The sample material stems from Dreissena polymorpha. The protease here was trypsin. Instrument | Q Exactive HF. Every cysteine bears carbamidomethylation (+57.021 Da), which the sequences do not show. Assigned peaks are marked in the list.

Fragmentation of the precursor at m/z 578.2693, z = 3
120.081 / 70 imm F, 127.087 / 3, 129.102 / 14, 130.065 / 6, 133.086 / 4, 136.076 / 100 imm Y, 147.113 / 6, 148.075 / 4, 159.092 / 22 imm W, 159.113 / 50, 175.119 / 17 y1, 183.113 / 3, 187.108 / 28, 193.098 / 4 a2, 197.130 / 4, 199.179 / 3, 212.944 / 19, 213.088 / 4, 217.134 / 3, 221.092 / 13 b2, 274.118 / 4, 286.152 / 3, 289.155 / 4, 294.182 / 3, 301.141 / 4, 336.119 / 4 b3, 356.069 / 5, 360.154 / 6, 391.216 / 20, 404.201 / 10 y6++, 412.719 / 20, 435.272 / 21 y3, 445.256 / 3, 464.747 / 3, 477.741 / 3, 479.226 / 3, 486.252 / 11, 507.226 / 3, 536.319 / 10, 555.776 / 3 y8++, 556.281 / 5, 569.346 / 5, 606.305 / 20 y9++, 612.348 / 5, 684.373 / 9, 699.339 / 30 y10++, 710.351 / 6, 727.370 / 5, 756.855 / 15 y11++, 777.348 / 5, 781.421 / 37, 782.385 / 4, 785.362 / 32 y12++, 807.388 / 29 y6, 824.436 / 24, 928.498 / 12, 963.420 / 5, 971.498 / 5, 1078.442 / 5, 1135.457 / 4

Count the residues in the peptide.
Residue count: 13.

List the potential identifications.
#1 YGDWTFRPCDIFR | 99%